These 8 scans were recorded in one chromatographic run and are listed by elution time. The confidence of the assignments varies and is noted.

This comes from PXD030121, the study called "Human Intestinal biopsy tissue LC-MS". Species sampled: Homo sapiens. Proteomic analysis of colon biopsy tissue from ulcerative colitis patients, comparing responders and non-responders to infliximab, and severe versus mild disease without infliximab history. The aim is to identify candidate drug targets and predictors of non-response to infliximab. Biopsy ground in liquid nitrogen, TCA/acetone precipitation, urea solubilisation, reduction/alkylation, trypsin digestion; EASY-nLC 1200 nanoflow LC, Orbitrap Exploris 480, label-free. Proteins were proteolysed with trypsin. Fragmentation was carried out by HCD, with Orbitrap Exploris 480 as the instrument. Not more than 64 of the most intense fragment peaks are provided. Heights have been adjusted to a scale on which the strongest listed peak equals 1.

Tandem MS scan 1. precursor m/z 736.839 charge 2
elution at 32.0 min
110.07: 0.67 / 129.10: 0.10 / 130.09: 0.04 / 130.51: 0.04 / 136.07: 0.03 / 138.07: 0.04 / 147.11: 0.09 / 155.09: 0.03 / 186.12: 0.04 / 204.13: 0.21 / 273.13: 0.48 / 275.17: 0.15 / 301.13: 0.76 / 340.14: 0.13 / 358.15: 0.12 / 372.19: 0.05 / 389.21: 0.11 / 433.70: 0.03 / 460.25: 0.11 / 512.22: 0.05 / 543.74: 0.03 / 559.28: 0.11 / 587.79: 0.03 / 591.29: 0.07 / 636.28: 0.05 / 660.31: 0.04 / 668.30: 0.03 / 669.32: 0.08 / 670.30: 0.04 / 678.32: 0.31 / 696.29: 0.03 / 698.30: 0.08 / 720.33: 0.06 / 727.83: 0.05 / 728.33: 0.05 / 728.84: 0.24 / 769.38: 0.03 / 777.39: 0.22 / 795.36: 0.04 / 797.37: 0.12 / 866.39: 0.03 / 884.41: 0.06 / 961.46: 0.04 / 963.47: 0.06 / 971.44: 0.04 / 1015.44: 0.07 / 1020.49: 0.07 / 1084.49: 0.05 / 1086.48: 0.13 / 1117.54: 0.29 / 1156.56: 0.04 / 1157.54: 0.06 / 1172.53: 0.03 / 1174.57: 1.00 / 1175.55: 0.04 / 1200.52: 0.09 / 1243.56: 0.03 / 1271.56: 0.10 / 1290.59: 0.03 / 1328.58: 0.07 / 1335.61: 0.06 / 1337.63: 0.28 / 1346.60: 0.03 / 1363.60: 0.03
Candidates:
#1 HYGPGWVS[Dehydrated]M[Oxidation]ANAGK (70%)
#2 HYGPGW[Oxidation]VS[Dehydrated]MANAGK (15%)
Too few site-determining ions to place the modification firmly.
Organism: Homo sapiens
Fragment annotation (top candidate):
imm(H): 110.07
y1-H2O+: 129.10
y1-NH3+: 130.09
imm(Y): 136.07
y1+: 147.11
y2-H2O+: 186.12
y2+: 204.13
a2+: 273.13
y3+: 275.17
b2+: 301.13
b3-H2O+: 340.14
b3+: 358.15
y4-NH3+: 372.19
y4+: 389.21
b8++: 433.70
y5+: 460.25
b5+: 512.22
a6+: 670.30
b6+: 698.30
p-H2O++: 727.83
p-NH3++: 728.33
a7+: 769.38
b7+: 797.37
b8+: 866.39
y9+: 961.46
y13+: 1335.61

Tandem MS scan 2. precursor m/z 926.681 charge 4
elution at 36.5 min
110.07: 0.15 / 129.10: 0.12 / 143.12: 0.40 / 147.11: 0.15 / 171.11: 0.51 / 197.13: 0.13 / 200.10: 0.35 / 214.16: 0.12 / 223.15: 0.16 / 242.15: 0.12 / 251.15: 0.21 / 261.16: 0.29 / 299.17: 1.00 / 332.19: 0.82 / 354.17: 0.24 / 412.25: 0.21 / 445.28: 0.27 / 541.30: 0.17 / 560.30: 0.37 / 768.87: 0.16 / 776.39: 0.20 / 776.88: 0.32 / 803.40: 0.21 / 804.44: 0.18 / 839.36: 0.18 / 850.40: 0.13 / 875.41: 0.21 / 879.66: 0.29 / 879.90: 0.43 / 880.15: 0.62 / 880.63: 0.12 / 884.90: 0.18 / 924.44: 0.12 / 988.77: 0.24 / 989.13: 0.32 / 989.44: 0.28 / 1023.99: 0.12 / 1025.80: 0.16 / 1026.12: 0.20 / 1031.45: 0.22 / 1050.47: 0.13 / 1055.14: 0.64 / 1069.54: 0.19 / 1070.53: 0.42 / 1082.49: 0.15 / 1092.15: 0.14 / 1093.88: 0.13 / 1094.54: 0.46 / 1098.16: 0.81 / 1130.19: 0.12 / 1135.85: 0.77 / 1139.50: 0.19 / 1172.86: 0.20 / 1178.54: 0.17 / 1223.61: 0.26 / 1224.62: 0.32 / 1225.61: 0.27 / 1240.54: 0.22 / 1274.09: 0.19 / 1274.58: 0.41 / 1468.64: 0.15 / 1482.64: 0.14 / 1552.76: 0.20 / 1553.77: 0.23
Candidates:
#1 VAQLEAQC[Carbamidomethyl]QEPC[Carbamidomethyl]KDTVQIHDITGKDC[Trioxidation]QDIANK (85%)
Modified residues: carbamidomethylation on C8, carbamidomethylation on C12 and trioxidation on C26
Chemical formula: C150H247N45O58S3
Calculated mass: 3702.6924 Da
Backbone bonds with an ion: 18 of 31
Organism: Homo sapiens
Fragment annotation:
imm(H): 110.07
y1-H2O+: 129.10
a2+: 143.12
y1+: 147.11
b2+: 171.11
int(AQ): 200.10
int(QL-CO): 214.16
int(IH-CO): 223.15
int(QL): 242.15
int(IH): 251.15
y2+: 261.16
b3+: 299.17
y3+: 332.19
b4+: 412.25
y4+: 445.28
b5+: 541.30
y5+: 560.30
y7+: 839.36
b15++: 879.90
y25+++: 988.77
y18++: 1023.99
y26+++: 1031.45
y27+++: 1055.14
y28+++: 1098.16
y29+++: 1135.85
y10+: 1139.50
y30+++: 1178.54
y11+: 1240.54
y22++: 1274.09
b22-NH3++: 1274.58
y13+: 1468.64

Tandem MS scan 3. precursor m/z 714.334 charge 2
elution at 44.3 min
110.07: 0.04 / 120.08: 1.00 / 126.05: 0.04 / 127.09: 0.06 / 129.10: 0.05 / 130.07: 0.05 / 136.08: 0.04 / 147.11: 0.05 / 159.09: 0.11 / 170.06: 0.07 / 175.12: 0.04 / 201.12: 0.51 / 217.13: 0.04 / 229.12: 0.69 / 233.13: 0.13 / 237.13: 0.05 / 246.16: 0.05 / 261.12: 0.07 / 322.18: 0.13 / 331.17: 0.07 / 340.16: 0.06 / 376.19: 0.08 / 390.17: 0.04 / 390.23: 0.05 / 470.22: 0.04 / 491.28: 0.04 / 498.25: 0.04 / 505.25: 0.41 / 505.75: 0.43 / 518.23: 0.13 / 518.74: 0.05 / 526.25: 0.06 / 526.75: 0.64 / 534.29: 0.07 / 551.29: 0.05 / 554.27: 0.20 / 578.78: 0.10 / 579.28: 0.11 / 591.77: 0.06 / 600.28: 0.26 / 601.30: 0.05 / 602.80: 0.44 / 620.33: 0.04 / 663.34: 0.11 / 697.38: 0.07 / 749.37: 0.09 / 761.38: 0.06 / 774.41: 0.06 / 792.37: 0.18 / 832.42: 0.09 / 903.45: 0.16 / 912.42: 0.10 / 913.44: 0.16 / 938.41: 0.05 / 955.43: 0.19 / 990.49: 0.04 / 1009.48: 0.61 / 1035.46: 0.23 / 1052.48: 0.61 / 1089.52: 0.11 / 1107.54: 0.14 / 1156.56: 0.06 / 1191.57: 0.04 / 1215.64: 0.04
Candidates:
#1 DLFPYEESK[Carbamyl]EK (85%)
Modified residues: carbamylation on K9
Chemical formula: C64H94N14O23
Calculated mass: 1426.6616 Da
Backbone bonds with an ion: 7 of 10
Organism: Homo sapiens
Fragment annotation:
imm(F): 120.08
y1-H2O+: 129.10
imm(Y): 136.08
y1+: 147.11
a2+: 201.12
b2+: 229.12
int(PY-CO): 233.13
int(PY): 261.12
b3+: 376.19
y8-NH3++: 518.23
y8++: 526.75
y4+: 534.29
y9-NH3++: 591.77
y9++: 600.28
y5+: 663.34
y6+: 792.37
y7-NH3+: 938.41
y7+: 955.43
y8-NH3+: 1035.46
y8+: 1052.48

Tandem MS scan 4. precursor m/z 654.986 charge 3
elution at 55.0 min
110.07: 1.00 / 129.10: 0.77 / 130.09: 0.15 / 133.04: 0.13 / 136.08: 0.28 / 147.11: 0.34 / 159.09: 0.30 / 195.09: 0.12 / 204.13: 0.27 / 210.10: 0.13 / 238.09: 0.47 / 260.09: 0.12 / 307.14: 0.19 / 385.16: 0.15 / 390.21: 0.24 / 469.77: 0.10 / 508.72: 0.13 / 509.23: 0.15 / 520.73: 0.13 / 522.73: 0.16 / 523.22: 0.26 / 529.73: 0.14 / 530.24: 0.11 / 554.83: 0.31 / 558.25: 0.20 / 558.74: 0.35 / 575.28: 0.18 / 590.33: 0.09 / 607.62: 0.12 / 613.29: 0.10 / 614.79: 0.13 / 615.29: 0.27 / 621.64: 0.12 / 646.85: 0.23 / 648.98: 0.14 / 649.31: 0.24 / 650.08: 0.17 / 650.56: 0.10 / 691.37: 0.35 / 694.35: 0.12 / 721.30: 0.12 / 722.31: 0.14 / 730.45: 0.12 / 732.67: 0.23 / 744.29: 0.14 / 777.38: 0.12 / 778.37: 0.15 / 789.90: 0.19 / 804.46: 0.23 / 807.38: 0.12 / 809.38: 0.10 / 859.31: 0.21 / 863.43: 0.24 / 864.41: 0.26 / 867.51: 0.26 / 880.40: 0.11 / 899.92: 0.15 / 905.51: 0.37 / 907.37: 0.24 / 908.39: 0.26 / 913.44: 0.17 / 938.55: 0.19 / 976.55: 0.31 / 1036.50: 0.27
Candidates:
#1 [Carbamyl]-GHFTEEDKATITSLWGK (90%)
Modified residues: carbamylation on the N-terminus
Chemical formula: C87H131N23O29
Calculated mass: 1961.9483 Da
Backbone bonds with an ion: 13 of 16
Fragment annotation:
imm(H): 110.07
y1-H2O+: 129.10
y1-NH3+: 130.09
y1+: 147.11
imm(W): 159.09
y2+: 204.13
a2+: 210.10
b2+: 238.09
b3+: 385.16
y3+: 390.21
b9-H2O++: 520.73
b9++: 529.73
y5+: 590.33
y16+++: 621.64
p-H2O+++: 648.98
p-NH3+++: 649.31
y6+: 691.37
b6+: 744.29
b14-H2O++: 778.37
y14++: 789.90
y7+: 804.46
b7+: 859.31
y15++: 863.43
b16-H2O++: 899.92
y8+: 905.51
y9+: 976.55

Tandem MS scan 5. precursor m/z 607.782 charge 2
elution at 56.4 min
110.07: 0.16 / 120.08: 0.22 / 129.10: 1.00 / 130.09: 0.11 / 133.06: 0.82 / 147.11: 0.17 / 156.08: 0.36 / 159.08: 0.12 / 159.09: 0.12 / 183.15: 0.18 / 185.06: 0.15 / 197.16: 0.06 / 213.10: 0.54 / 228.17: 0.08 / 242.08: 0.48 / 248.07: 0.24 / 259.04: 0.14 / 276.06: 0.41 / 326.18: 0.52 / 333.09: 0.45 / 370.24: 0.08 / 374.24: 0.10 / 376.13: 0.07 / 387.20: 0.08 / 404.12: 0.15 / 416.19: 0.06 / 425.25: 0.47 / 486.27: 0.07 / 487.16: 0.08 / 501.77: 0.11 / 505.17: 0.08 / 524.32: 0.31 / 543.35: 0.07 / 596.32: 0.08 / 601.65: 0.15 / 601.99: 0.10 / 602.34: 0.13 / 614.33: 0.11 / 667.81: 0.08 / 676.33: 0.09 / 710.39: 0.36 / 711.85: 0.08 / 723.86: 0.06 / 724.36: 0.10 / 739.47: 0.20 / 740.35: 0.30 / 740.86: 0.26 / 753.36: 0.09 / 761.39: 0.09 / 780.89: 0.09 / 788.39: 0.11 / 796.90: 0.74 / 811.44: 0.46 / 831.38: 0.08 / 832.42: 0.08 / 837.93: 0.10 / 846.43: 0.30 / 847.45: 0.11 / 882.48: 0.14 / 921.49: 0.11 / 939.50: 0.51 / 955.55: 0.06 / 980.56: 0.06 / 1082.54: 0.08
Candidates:
#1 DC[Carbamidomethyl]GATWVVLGH (99%)
Modified residues: carbamidomethylation on C2
Chemical formula: C53H79N15O16S
Calculated mass: 1213.5550 Da
Backbone bonds with an ion: 9 of 10
Organism: Homo sapiens
Fragment annotation:
imm(H): 110.07
y1+: 156.08
imm(W): 159.09
y2+: 213.10
a2+: 248.07
b2+: 276.06
y3+: 326.18
b3+: 333.09
a4+: 376.13
int(TWV): 387.20
b4+: 404.12
int(GATW): 416.19
y4+: 425.25
int(TWVV): 486.27
b5-H2O+: 487.16
b5+: 505.17
y5+: 524.32
y6+: 710.39
y7+: 811.44
y8+: 882.48
y9-H2O+: 921.49
y9+: 939.50

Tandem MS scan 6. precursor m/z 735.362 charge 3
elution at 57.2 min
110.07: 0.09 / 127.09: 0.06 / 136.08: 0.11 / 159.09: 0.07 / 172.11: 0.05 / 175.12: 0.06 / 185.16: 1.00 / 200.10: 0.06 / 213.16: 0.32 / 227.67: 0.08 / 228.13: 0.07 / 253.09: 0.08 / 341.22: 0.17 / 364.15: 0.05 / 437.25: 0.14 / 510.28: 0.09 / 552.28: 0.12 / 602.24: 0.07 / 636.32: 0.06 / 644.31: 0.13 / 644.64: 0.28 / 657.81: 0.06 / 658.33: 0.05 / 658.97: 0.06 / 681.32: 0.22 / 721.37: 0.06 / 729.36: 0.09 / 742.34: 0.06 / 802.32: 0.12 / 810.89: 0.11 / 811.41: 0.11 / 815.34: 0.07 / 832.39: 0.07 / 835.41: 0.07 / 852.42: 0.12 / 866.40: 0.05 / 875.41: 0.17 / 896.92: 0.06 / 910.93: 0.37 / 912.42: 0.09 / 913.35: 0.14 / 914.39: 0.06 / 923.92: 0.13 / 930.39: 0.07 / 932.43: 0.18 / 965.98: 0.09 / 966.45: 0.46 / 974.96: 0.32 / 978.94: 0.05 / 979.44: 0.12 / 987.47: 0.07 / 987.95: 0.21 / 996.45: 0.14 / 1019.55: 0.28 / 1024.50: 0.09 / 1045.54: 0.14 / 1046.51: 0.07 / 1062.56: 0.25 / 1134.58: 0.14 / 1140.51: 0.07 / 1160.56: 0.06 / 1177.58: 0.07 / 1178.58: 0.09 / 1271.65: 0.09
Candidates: none found

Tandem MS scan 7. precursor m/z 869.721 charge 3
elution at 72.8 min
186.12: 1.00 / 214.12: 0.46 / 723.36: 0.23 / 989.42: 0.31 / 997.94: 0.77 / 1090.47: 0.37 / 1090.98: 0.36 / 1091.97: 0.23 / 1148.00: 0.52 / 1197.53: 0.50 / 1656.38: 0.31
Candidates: none found

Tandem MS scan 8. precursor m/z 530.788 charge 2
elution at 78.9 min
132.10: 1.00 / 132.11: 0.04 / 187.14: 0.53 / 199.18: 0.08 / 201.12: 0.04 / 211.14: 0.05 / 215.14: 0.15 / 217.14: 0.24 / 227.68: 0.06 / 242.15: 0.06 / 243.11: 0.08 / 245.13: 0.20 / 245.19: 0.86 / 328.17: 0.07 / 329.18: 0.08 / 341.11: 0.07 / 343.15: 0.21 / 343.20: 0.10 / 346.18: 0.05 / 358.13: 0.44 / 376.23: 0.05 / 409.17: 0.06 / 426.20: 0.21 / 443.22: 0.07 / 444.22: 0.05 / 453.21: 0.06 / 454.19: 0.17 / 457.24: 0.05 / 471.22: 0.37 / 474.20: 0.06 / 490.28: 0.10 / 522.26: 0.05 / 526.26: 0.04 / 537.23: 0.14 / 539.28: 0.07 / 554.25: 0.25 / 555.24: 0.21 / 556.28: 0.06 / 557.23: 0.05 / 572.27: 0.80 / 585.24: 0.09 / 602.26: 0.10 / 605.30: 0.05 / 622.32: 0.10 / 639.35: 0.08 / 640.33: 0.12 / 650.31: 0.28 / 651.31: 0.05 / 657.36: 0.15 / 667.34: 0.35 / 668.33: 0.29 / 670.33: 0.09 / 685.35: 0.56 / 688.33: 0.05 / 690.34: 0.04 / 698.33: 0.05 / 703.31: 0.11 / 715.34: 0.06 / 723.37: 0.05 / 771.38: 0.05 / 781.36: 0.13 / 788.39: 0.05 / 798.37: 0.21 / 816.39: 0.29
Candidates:
#1 TIQNDIMLL (99%)
Modified residues: none
Chemical formula: C46H81N11O15S
Calculated mass: 1059.5634 Da
Backbone bonds with an ion: 7 of 8
Organism: Homo sapiens
Fragment annotation:
y1+: 132.10
a2+: 187.14
b2+: 215.14
int(IQ): 242.15
int(QN): 243.11
y2+: 245.19
b3+: 343.20
int(QND): 358.13
y3+: 376.23
b4+: 457.24
int(IQND): 471.22
int(NDIM): 474.20
b5-H2O+: 554.25
b5-NH3+: 555.24
b5+: 572.27
a6+: 657.36
b6-H2O+: 667.34
b6+: 685.35
a7+: 788.39
b7+: 816.39